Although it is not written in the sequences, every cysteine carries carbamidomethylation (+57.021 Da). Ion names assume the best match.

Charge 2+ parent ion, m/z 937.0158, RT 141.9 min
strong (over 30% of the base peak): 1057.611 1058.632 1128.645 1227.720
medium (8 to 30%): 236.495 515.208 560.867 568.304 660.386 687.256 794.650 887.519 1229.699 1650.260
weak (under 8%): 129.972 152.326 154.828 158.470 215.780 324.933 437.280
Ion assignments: 515.21 -> b6-H2O | 660.39 -> y6 | 887.52 -> y8 | 1057.61 -> y10 | 1128.65 -> y11 | 1227.72 -> y12
Candidate: TTTGDGIVAGLQVLAAMVR
Match confidence: 0.90
Matched intensity: 61% | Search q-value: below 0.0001

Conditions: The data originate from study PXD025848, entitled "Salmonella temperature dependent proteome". Origin (species): Salmonella enterica subsp. enterica serovar Typhimurium str. 14028S. The study examines how Salmonella Typhimurium adapts its proteome to growth outside the host, combining nutrient-rich (LB) or minimal (PCN) medium with growth temperatures from 8 °C to 37 °C. Whole-cell lysates of wild-type cultures at late-log phase were analysed by label-free quantification, with three biological replicates per condition. Each lower temperature was compared with 37 °C in the same medium. Conditions of this sample: strain: 14028s (NCTC 12023); genotype: wild type; material: whole cell lysate; treatment: growth temperature 20 °C; medium: LB medium. Peptides were produced with trypsin as the protease. Instrument of acquisition: Q Exactive.